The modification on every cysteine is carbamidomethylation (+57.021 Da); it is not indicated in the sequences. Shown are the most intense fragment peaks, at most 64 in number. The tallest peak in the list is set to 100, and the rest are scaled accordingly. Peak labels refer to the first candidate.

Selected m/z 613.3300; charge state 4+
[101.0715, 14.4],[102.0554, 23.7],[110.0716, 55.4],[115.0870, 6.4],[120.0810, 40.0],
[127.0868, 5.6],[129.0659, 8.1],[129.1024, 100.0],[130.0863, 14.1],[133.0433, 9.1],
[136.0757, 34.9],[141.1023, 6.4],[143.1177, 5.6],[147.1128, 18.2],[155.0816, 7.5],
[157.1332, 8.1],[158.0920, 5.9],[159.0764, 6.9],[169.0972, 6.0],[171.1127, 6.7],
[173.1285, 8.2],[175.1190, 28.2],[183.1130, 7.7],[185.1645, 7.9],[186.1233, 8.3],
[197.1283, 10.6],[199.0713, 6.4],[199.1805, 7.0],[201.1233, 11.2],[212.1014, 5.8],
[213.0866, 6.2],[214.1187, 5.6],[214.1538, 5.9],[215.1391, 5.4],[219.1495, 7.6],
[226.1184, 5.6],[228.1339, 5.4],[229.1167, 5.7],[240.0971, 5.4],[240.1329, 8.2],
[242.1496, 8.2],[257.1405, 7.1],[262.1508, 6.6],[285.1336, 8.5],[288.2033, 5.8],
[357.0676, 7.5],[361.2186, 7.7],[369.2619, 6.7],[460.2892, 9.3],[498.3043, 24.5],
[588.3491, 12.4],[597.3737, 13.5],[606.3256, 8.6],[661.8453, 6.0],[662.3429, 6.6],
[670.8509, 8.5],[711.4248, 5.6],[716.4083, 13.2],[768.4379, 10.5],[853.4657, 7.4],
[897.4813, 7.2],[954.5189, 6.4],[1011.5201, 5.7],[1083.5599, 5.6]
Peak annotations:
175.1190 y1 +R
262.1508 y2 +S
361.2186 y3 +V
460.2892 y4 +V
588.3491 y5 +Q
716.4083 y6 +Q
853.4657 y7 +H
954.5189 y8 +T
1083.5599 y9 +E
606.3256 y10²⁺ +K
670.8509 y11²⁺ +E
369.2619 b3 +RLV
498.3043 b4 +E
597.3737 b5 +V
711.4248 b6 +N
768.4379 b7 +G
897.4813 b8 +E
1011.5201 b9 +N
158.0920 y1-NH3
661.8453 y11-H2O²⁺
662.3429 y11-NH3²⁺
127.0868 b2-NH3²⁺
101.0715 imm. Q
102.0554 imm. E
110.0716 imm. H
Best candidate: RLVEVNGENVEKETHQQVVSR
P(correct): 0.90
Formula: C102H172N34O36 | Cleavages seen: 18 of 20 | Protein match: Na(+)/H(+) exchange regulatory cofactor NHE-RF1 (NHERF1, O14745) | Residues: 58-78 | Precursor neutral mass: 2449.291 Da | Order taken from the database: R1-V3

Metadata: The sample analysed here came from Homo sapiens. Sample conditions: strain: ZR-75-1; material: cultured breast cancer cells; health: breast carcinoma cell line; method: label-free LC-MS/MS, Q Exactive. Fragmentation technique: HCD.